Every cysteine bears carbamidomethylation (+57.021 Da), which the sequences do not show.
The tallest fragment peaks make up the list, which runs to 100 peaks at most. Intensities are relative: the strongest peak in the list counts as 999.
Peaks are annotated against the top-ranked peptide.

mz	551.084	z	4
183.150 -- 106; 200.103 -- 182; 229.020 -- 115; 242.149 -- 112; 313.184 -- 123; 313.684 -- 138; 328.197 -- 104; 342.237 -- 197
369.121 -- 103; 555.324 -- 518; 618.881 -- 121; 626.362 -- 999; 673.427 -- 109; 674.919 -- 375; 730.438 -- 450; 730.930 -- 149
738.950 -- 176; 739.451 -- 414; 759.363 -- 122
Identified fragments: internal AQ 200.103 | internal QI 242.149 | internal QIA 313.184 | b7^2+ 313.684 | b4 328.197 | b6 555.324 | b7 626.362 | y6 673.427 | y12^2+ 674.919 | y13-17^2+ 730.438 | y13^2+ 738.950
Possible peptides: {"KGAALNAVQIAQLLHDKGLLK": "90%"}
PTMs: none
Formula: C99H173N29O27
Matched intensity: 71%
Backbone bonds with an ion: 6 of 20
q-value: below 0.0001
Species: Caulobacter vibrioides
Measured neutral mass: 2200.307 Da
Residues whose order the peaks leave open: K1-A4, L5-N6, I10-H15, D16-K21

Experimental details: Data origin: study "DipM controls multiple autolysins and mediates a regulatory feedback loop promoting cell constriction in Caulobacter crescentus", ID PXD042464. Sample organism: Caulobacter vibrioides. Sample conditions: strain: NA1000 derivative; material: cells; extract: anti-FLAG co-immunoprecipitation after formaldehyde crosslinking. The proteins were cleaved with trypsin. The mass spectrometer used was Q Exactive Plus, with HCD as the fragmentation method.